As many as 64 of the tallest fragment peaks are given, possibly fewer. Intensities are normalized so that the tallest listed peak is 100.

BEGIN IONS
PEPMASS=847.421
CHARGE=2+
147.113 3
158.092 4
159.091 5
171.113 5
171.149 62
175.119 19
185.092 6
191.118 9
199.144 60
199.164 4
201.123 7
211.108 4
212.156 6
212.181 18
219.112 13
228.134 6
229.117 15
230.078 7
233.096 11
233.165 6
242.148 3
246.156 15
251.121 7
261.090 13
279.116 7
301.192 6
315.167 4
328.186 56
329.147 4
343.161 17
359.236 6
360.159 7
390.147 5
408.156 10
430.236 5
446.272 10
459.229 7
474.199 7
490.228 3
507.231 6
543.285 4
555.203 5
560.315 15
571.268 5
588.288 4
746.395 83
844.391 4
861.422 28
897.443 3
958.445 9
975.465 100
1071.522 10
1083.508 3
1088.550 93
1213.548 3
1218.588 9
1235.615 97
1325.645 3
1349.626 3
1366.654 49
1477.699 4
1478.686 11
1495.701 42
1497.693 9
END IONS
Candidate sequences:
* VVEMFLNDWNSIAR | 0.99
PTMs: none
Theoretical neutral mass: 1692.8294 Da
Protein: Mediator of RNA polymerase II transcription subunit 14 (MED14, O60244)
Taxon: Homo sapiens
Measured neutral mass: 1692.827 Da
Residues whose order the peaks leave open: none
Peaks accounted for: y1 +R = 175.12, y2 +A = 246.16, y3 +I = 359.24, y4 +S = 446.27, y5 +N = 560.32, y6 +W = 746.40, y7 +D = 861.42, y8 +N = 975.47, y9 +L = 1088.55, y10 +F = 1235.62, y11 +M = 1366.65, y12 +E = 1495.70, b2 +VV = 199.14, b3 +E = 328.19, b4 +M = 459.23, y1-NH3 = 158.09, y5-NH3 = 543.29, y7-NH3 = 844.39, y8-NH3 = 958.45, y9-NH3 = 1071.52, y10-NH3 = 1218.59, y11-NH3 = 1349.63, y12-H2O = 1477.70, y12-NH3 = 1478.69, b5-H2O = 588.29, a2 = 171.15, SI internal = 201.12, VE-H2O internal = 211.11, LN internal = 228.13, VE internal = 229.12, ND internal = 230.08, EM-CO internal = 233.10, MF-CO internal = 251.12, EM internal = 261.09, MF internal = 279.12, NSI internal = 315.17, LND internal = 343.16, VEM internal = 360.16, EMF-H2O internal = 390.15, EMF internal = 408.16, FLND internal = 490.23, VEMF internal = 507.23, W immonium = 159.09

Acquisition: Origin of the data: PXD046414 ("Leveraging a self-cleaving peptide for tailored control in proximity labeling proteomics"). This sample is of Homo sapiens origin. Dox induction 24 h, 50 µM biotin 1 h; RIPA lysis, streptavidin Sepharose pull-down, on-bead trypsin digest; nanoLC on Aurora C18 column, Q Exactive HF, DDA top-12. Sample details: material: cells; extract: streptavidin pull-down of biotinylated proteins. Digestion of the proteins employed trypsin. Analysis was carried out on Q Exactive HF. These are deconvoluted peaks, so an ion of higher charge, the precursor included, can appear at its 1+ m/z.